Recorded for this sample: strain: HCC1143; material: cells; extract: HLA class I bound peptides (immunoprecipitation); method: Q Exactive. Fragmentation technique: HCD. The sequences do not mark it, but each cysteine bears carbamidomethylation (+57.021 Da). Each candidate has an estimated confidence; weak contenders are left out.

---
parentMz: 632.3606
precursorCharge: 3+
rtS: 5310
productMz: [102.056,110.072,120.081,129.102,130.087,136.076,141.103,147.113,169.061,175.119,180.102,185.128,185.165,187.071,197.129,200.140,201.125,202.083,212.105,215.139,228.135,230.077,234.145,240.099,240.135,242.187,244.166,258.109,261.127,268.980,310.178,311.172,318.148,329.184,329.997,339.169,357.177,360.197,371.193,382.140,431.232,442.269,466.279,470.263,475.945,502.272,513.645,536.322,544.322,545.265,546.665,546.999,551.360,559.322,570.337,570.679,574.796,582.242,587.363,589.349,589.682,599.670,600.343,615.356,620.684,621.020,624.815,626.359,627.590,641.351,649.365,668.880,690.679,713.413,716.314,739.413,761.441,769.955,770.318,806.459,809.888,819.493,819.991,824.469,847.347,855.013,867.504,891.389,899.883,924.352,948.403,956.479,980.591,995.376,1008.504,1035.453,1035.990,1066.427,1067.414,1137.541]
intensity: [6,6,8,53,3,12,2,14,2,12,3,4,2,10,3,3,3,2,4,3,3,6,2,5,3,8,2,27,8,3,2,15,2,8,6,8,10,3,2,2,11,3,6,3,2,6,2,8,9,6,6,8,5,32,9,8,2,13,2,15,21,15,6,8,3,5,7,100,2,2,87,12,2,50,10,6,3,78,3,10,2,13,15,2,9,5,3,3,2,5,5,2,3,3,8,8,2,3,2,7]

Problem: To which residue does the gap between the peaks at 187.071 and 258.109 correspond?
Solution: Subtraction gives 71.038, which matches the residue mass of alanine (A) (71.037).

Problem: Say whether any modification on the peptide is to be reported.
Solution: Negative.

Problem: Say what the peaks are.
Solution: 102.056 (a1); 169.061 (b2-H2O); 175.119 (y1); 187.071 (b2); 197.129 (int PV); 228.135 (int GAV); 240.099 (b3-H2O); 242.187 (int LK); 258.109 (b3); 329.184 (a4); 339.169 (b4-H2O); 357.177 (b4); 442.269 (a5); 470.263 (b5); 536.322 (y9²⁺); 546.665 (y14³⁺); 546.999 (y14³⁺ iso1); 559.322 (y5); 570.337 (y15³⁺); 589.349 (y16³⁺); 589.682 (y16³⁺ iso1); 626.359 (precursor-H2O³⁺); 649.365 (y11²⁺); 668.880 (b12²⁺); 713.413 (y12²⁺); 739.413 (int PELKRD); 761.441 (y13-NH3²⁺); 769.955 (y13²⁺); 819.493 (y14²⁺); 819.991 (y14²⁺ iso1); 855.013 (y15²⁺)

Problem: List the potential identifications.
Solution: EGAVLKPELKRDPVSTR - almost certain